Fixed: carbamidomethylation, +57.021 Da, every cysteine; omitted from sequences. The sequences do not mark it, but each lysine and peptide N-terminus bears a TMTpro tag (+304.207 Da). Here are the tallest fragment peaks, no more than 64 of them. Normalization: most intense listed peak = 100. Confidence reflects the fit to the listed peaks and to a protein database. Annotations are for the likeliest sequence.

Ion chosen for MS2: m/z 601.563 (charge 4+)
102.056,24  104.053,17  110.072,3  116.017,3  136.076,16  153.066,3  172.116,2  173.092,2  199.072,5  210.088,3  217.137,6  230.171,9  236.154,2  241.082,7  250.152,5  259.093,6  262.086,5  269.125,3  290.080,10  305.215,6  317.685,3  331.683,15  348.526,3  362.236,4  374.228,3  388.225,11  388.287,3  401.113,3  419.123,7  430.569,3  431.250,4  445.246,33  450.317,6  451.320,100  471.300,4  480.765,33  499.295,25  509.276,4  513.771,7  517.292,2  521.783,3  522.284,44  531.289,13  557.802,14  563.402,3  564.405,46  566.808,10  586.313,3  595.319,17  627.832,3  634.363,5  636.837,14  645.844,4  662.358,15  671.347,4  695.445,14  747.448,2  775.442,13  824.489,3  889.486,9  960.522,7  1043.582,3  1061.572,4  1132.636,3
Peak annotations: 451.320 y1 +K; 564.405 y2 +I; 695.445 y3 +M; 824.489 y4 +E; 362.236 b1 +G; 499.295 b2 +H; 250.152 b2(2+); 662.358 b3 +Y; 331.683 b3(2+); 775.442 b4 +L; 388.225 b4(2+); 889.486 b5 +N; 445.246 b5(2+); 960.522 b6 +A; 480.765 b6(2+); 1061.572 b7 +T; 531.289 b7(2+); 566.808 b8(2+) +A; 595.319 b9(2+) +G; 645.844 b10(2+) +T; 522.284 b7-H2O(2+); 557.802 b8-H2O(2+); 586.313 b9-H2O(2+); 636.837 b10-H2O(2+); 471.300 a2; 634.363 a3; 747.448 a4; 173.092 internal AT; 241.082 internal EE-H2O; 259.093 internal EE; 262.086 internal TC; 290.080 internal CE; 401.113 internal CEE-H2O; 419.123 internal CEE; 102.056 imm(E); 104.053 imm(M); 110.072 imm(H); 136.076 imm(Y); 305.215 whole tag
What it could be:
* GHYLNATAGTCEEMIK - 0.50
* GHYLNATAGTCEEMLK - 0.50
These differ only by I and L, which have the same mass.
Precursor neutral mass: 2402.223 Da

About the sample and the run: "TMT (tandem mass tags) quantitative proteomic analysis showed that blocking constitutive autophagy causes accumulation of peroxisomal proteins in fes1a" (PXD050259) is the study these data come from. Sample origin: Arabidopsis thaliana. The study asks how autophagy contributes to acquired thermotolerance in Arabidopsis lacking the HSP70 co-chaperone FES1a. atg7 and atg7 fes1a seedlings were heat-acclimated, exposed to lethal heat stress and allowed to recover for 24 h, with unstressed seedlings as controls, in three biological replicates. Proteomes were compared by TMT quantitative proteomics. Recorded for this sample: material: seedlings; medium: MS solid medium. The peptides result from digestion with trypsin. Fragmentation: HCD; instrument: Q Exactive HF.